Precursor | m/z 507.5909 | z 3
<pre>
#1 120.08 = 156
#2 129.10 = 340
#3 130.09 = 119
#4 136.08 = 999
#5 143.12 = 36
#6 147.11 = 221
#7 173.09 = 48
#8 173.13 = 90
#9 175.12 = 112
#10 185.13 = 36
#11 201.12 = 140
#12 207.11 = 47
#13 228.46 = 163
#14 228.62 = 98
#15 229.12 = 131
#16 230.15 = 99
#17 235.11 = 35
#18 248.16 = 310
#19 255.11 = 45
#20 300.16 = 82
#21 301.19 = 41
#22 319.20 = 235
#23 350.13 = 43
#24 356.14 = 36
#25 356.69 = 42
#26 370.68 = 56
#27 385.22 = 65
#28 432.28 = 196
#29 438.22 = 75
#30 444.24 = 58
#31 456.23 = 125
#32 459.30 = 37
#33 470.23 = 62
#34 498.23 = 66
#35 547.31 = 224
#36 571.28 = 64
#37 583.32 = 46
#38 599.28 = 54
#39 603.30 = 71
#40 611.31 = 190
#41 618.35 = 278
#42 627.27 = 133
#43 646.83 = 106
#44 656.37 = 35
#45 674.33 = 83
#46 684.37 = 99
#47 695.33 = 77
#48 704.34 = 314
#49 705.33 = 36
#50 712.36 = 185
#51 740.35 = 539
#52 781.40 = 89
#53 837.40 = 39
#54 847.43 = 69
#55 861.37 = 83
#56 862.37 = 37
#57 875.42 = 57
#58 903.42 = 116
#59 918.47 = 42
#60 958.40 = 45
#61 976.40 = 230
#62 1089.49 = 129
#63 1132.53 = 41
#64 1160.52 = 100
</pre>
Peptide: GERDLIYAFHGSR
Estimated probability: 0.99
Molecular formula: C67H101N21O20
Calculated monoisotopic mass: 1519.7532 Da
Intensity explained: 26%
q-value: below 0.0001
Source protein: Protein mono-ADP-ribosyltransferase PARP16 (PARP16, Q8N5Y8)
Residues: 143-155
Taxon: Homo sapiens
Order not fixed by the main ion series: G1-L5, H10-S12
Explained peaks: imm Y 136.08, imm F 120.08, y4 456.23, y1 175.12, b6 684.37, y4++ 228.62, y6 674.33, y4-H2O 438.22, y5 603.30, b7 847.43, int. RDL 385.22, b5 571.28, b8 918.47, y7 837.40, a6 656.37

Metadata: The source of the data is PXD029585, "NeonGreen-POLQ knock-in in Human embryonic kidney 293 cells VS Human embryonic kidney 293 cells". The origin of the sample is Homo sapiens. Sample conditions: strain: HEK-293T; material: nuclear extract; extract: mNeonGreen-Trap immunoprecipitation. Digestion: trypsin. Acquisition: HCD on Orbitrap Exploris 480.